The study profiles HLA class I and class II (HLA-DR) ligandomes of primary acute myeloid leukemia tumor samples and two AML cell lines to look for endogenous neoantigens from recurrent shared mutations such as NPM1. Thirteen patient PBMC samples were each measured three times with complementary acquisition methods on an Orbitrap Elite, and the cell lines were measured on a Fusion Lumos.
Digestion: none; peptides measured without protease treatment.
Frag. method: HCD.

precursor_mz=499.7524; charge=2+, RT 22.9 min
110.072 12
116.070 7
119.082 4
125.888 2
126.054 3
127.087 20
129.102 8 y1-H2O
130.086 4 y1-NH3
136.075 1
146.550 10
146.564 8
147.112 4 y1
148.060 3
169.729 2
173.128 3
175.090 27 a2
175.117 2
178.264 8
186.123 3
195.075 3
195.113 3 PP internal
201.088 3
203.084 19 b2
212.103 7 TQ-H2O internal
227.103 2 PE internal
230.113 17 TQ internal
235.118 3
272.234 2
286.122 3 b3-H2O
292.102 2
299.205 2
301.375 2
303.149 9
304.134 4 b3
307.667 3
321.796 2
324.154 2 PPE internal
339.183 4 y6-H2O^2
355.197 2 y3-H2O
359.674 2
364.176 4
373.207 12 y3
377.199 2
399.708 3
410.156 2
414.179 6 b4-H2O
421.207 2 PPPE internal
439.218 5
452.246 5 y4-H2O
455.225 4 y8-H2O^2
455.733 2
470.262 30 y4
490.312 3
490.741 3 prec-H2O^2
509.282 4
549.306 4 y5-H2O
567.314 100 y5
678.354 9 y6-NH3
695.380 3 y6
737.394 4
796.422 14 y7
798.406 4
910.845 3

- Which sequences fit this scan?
  AMTQPPPEK
ID confidence: confident, 99%

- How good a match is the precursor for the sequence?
  Since the calculated m/z is 499.7524, the error works out to 0.0 ppm.

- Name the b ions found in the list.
  b2 and b3.

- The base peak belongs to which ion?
  That peak, m/z 567.314, is y5: the last 5 residues (PPPEK), charge 1+.